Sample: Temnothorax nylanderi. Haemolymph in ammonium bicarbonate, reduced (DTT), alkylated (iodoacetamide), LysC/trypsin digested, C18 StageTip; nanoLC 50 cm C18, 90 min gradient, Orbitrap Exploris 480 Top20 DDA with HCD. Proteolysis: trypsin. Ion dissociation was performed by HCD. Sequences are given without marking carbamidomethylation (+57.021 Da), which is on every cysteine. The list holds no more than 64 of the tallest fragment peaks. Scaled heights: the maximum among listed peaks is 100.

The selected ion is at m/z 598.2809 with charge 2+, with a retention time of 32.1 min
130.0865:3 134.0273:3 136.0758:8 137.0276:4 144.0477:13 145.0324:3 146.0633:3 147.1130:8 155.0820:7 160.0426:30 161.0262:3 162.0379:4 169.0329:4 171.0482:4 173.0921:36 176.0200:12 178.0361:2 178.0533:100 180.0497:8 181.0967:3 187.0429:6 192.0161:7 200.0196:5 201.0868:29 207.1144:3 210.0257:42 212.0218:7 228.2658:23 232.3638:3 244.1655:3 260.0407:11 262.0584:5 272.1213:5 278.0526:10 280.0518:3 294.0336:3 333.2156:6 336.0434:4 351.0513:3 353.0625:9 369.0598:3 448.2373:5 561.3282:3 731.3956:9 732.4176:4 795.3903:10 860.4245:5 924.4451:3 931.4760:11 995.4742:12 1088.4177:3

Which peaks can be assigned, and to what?
- 147.1130: y1
- 333.2156: y3
- 448.2373: y4
- 561.3282: y5
- 795.3903: y7
- 924.4451: y8
- 995.4742: y9
- 201.0868: b2
- 272.1213: b3
- 130.0865: y1-NH3
- 731.3956: y7-CH4SO
- 931.4760: y9-CH4SO
- 173.0921: a2

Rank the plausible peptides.
AEAESM[Oxidation]IDSVK
Reliability: secure

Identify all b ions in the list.
b2 and b3.